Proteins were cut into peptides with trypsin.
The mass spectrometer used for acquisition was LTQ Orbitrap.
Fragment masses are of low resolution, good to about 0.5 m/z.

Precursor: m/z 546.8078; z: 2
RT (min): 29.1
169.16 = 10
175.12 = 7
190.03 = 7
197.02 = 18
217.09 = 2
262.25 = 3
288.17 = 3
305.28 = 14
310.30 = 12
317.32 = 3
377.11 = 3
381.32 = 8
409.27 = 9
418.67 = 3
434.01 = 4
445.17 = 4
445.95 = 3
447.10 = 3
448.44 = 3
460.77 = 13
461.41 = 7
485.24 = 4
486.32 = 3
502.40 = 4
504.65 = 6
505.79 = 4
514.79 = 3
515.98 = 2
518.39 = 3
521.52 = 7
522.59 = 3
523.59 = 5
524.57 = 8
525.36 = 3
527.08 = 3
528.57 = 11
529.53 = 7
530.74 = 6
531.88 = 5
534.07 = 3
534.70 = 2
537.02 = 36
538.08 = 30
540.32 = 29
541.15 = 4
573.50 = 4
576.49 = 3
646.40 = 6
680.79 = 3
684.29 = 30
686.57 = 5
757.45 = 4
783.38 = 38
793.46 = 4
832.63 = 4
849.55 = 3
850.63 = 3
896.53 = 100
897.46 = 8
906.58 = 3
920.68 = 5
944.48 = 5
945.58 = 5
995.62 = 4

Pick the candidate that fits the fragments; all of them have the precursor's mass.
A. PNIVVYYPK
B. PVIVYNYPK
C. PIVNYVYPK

Final answer: B, PVIVYNYPK. Count the b and y ions that match: 4 for A, 11 for B and 5 for C.

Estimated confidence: confident
Annotation:
896.53 → y7
783.38 → y6
684.29 → y5
197.02 → b2
310.30 → b3
169.16 → a2
409.27 → b4
897.46 → y7 M+1
686.57 → b6
995.62 → y8
849.55 → b7